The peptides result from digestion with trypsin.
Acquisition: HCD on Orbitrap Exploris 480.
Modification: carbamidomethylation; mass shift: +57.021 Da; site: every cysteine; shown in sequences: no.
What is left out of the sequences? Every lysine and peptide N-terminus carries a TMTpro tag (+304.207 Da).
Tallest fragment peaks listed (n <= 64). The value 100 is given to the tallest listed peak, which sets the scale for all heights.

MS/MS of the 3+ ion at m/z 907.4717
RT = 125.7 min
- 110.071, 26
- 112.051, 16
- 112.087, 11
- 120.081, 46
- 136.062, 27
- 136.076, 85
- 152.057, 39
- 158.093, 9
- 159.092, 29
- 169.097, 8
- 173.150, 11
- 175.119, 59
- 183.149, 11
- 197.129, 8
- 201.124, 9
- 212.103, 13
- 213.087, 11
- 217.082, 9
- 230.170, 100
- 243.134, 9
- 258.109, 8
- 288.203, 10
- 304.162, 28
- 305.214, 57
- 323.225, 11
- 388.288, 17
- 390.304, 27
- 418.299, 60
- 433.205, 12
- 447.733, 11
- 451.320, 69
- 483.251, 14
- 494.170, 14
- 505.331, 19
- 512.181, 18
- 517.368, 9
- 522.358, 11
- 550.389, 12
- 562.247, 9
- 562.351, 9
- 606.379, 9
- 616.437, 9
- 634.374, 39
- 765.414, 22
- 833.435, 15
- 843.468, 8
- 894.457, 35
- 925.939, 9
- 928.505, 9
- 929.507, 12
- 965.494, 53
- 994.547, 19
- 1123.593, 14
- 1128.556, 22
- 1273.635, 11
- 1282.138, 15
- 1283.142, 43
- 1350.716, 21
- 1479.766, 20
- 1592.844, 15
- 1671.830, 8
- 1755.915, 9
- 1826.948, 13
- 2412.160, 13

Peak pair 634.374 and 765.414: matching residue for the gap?
Between the peaks lies a gap of 131.040, matching methionine (M), for which the residue mass is 131.040.

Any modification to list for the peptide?
No, none.

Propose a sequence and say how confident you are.
LSEMEAYLENIEKEEER
Posterior probability: 99%

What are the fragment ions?
immonium R-NH3 (112.09), immonium Y (136.08), y1-NH3 (158.09), y1 (175.12), internal SE (217.08), internal LE (243.13), y2 (304.16), whole tag (305.21), a1 (390.30), b1 (418.30), y3 (433.21), b2 (505.33), y4 (562.25), internal EK (562.35), a3 (606.38), b3 (634.37), b4 (765.41), b5 (894.46), b6 (965.49), y5 (994.55), y6 (1123.59), b7 (1128.56), b16^2 (1273.64), y8 (1350.72), y9 (1479.77), y10 (1592.84), y11 (1755.92), y12 (1826.95)

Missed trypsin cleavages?
Yes; the enzyme missed 1, after K13.

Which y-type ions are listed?
y1, y2, y3, y4, y5, y6, y8, y9, y10, y11 and y12.

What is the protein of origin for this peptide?
U3 small nucleolar ribonucleoprotein protein MPP10 (MPHOSPH10, O00566), residues 207 to 223.

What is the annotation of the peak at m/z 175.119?
The m/z 175.119 peak is y1, meaning the last residue (R), charge 1+.